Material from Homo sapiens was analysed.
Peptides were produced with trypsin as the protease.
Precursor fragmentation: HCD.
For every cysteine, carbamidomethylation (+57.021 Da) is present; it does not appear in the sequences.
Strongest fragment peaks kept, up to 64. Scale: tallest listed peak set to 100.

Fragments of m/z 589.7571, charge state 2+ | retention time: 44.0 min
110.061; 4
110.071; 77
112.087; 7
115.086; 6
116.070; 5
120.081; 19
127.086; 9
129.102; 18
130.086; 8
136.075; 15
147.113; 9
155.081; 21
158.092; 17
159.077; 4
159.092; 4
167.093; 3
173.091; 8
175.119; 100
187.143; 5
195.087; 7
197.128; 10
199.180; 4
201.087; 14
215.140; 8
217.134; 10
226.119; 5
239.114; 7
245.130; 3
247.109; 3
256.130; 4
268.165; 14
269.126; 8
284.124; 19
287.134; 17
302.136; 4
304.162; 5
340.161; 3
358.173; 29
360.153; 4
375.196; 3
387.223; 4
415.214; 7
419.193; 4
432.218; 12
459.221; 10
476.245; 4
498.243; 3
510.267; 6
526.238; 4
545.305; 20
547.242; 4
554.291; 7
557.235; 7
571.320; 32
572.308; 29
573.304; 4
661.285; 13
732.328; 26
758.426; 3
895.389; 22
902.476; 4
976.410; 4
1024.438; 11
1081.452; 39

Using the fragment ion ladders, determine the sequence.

The precursor at m/z 589.7571 with charge 2+ has a neutral mass of 1177.500 Da.

Starting from water plus a proton (19.018), the y series reads from the C-terminus:
y1 175.119: +156.101 = R
y2 304.162: +129.043 = E
y3 432.218: +128.056 = Q
y4 547.242: +115.024 = D
y5 661.285: +114.043 = N
y6 732.328: +71.043 = A
y7 895.389: +163.061 = Y
y8 1024.438: +129.049 = E
y9 1081.452: +57.014 = G
From: last y ion; to: whole peptide (MH+); difference: 97.05 = P

The b ladder begins at 1.007 (a proton) and is read from the N-terminus:
b2 155.081: +154.074 = possibly G + P
b3 284.124: +129.043 = E

The matched peptide reads PGEYANDQER and has a calculated mass of 1177.500 Da.

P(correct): 99%
Fragment ions: 175.12 [y1], 1081.45 [y9], 732.33 [y6], 895.39 [y7], 155.08 [b2], 284.12 [b3], 158.09 [y1-NH3], 287.13 [y2-NH3], 136.08 [immonium Y], 661.29 [y5], 432.22 [y3], 1024.44 [y8], 127.09 [a2], 112.09 [immonium R-NH3], 304.16 [y2], 256.13 [a3], 547.24 [y4]